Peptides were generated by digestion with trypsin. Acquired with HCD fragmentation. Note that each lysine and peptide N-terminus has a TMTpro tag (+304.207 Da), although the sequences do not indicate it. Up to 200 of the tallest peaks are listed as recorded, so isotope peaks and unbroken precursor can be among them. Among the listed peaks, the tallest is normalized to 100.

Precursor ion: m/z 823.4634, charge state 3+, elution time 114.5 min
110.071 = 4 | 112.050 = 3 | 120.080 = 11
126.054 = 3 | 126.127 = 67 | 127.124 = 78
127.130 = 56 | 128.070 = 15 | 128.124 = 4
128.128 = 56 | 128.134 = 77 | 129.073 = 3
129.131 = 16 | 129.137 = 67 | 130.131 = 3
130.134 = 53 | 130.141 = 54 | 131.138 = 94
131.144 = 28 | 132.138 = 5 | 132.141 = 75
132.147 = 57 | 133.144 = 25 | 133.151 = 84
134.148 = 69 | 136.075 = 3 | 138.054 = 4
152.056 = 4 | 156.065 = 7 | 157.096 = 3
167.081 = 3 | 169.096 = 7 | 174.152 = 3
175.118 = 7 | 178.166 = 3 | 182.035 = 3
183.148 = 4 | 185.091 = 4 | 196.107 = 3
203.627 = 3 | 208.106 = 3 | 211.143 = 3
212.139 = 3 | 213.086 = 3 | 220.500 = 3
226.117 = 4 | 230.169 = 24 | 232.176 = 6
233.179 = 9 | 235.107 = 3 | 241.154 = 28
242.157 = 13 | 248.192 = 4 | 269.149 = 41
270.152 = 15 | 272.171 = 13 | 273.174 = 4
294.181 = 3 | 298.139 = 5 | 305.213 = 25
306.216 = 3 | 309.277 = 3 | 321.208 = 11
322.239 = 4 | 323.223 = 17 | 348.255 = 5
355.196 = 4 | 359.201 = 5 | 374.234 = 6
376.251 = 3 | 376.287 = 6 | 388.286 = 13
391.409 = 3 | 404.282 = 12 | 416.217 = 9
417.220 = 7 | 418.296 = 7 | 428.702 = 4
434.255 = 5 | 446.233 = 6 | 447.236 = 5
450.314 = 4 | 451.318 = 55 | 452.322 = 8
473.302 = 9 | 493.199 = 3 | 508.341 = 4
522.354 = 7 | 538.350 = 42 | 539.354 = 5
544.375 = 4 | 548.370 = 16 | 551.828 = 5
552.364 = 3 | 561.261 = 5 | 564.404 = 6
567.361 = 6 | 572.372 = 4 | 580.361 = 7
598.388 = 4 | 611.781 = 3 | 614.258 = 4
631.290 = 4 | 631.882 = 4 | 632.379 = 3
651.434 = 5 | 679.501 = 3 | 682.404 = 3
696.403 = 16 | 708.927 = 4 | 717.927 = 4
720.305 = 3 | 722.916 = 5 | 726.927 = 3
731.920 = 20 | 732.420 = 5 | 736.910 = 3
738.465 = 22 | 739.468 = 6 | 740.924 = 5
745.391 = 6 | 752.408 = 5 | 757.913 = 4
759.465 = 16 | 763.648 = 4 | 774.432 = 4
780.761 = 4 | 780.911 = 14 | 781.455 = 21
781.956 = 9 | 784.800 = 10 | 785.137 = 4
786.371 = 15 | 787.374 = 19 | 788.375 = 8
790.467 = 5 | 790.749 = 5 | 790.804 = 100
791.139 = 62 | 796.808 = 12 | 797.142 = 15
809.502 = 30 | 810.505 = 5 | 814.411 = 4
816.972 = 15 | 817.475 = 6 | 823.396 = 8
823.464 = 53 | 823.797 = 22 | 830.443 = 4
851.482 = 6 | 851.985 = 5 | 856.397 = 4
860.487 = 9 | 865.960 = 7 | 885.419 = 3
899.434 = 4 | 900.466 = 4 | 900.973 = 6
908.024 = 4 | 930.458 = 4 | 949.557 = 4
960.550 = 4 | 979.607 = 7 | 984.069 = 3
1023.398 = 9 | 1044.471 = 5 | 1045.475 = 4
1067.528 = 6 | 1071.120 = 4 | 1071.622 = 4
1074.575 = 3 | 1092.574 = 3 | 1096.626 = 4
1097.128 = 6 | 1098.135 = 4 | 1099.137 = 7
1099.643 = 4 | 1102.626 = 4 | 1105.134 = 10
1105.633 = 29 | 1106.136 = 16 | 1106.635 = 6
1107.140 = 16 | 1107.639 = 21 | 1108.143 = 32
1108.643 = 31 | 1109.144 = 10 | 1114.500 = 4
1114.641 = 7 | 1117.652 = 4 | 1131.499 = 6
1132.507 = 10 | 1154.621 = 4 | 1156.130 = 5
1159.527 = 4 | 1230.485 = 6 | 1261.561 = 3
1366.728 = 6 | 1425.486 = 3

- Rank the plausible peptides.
  VS(ph)VKEEEAVASISK
Confidence: 99%

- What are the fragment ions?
  790.804 (p-H3PO4+++) | 131.138 (reporter ion) | 133.151 (reporter ion) | 127.124 (reporter ion) | 128.134 (reporter ion) | 132.141 (reporter ion) | 134.148 (reporter ion) | 129.137 (reporter ion) | 126.127 (reporter ion) | 791.139 (p-H3PO4+++ iso1) | 132.147 (reporter ion) | 128.128 (reporter ion) | 127.130 (reporter ion) | 451.318 (y1+) | 130.141 (reporter ion) | 823.464 (p+++) | 130.134 (reporter ion) | 538.350 (y2+) | 809.502 (y5+) | 131.144 (reporter ion) | 305.213 (intact tag) | 133.144 (reporter ion) | 738.465 (y4+) | 823.797 (p+++ iso1) | 781.455 (b9-H3PO4++) | 731.920 (b8-H3PO4++) | 696.403 (b7-H3PO4++) | 129.131 (reporter ion) | 816.972 (b10-H3PO4++) | 780.911 (b8++) | 404.282 (b1+) | 473.302 (b2-H3PO4+) | 860.487 (b11-H3PO4++) | 781.956 (b9-H3PO4++ iso1) | 452.322 (y1+ iso1) | 979.607 (y7+) | 865.960 (b10++) | 817.475 (b10-H3PO4++ iso1) | 376.287 (a1+) | 567.361 (b5-H3PO4++) | 745.391 (b7++) | 1366.728 (y10+) | 739.468 (y4+ iso1) | 900.973 (b11-H2O++ iso1) | 810.505 (y5+ iso1) | 539.354 (y2+ iso1) | 651.434 (y3+) | 551.828 (b4++) | 132.138 (reporter ion) | 732.420 (b8-H3PO4++ iso1) | 830.443 (b9++) | 900.466 (b11-H2O++) | 949.557 (y12++) | 631.882 (b6-H3PO4++) | 572.372 (b3-H3PO4+) | 128.124 (reporter ion) | 960.550 (b13-H3PO4++) | 984.069 (y13-H3PO4++) | 306.216 (intact tag iso1) | 632.379 (b6-H3PO4++ iso1) | 130.131 (reporter ion)

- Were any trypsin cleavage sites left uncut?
  Missed after K4; count 1.

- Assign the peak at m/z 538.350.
  For m/z 538.350, the assignment is y2+: the last 2 residues (SK), charge 1+.

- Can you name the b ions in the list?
  b1, b4, b7, b8, b9 and b10.

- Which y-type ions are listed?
  y1, y2, y3, y4, y5, y7, y10 and y12.